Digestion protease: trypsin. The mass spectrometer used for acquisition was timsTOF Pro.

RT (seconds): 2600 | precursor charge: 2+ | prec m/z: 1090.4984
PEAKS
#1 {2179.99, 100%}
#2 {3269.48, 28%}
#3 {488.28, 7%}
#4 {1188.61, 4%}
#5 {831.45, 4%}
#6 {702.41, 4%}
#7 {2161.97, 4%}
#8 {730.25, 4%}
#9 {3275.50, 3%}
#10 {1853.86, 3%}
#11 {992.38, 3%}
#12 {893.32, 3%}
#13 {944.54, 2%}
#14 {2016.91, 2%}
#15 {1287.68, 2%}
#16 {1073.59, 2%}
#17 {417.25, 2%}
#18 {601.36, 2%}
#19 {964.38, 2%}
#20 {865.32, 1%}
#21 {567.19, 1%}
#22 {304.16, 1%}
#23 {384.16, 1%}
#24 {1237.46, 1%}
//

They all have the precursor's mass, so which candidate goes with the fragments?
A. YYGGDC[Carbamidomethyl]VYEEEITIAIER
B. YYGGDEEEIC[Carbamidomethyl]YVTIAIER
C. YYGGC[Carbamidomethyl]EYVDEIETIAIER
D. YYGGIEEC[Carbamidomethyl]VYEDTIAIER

Option: C; peptide: YYGGC[Carbamidomethyl]EYVDEIETIAIER.

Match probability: 0.99
Annotated peaks:
- y2, 304.16
- b3, 384.16
- y3, 417.25
- y4, 488.28
- y5, 601.36
- y6, 702.41
- b6, 730.25
- y7, 831.45
- a7, 865.32
- b7, 893.32
- y8, 944.54
- a8, 964.38
- b8, 992.38
- y9, 1073.59
- y10, 1188.61
- y11, 1287.68
- y16, 1853.86
- y17, 2016.91
- precursor, 2179.99